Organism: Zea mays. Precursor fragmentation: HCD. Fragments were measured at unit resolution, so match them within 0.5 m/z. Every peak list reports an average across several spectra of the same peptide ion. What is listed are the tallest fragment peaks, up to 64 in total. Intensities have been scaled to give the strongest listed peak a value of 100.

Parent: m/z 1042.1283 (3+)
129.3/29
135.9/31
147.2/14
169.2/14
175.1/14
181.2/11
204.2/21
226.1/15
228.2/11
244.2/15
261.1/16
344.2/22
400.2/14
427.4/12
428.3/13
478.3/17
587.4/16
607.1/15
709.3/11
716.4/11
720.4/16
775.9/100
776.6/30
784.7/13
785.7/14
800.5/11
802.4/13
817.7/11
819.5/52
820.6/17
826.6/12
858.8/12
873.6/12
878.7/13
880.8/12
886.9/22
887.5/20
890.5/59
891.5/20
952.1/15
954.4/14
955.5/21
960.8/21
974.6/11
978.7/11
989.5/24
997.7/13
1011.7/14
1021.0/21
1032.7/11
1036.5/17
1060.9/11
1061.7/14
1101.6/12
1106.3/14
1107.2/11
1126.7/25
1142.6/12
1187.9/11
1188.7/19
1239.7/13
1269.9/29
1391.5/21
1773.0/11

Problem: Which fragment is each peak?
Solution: y1 +K (147.2), y2 +N (261.1), y7 (819.5), y8 +A (890.5), y9 +V (989.5), y10 +H (1126.7), y11 +L (1239.7), y15 2+ (858.8), y16 +G (1773.0), y16 2+ (886.9), y17 2+ +F (960.8), y20 2+ +YEY (1187.9), y21 2+ +Y (1269.9), b3 +M(+15.99)PV (344.2), b5 +NE (587.4), y2-NH3 (244.2), y7-NH3 or b13-H2O 2+ (802.4), y23 2+ or b11-H2O (1391.5), parent-H2O 3+ (1036.5), imm. Y (135.9), y7 isotope (820.6), y8 isotope (891.5)

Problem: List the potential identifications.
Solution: M(+15.99)PVNEYYEYFGPDYTLHVAPSNMENK
Estimated confidence: near certain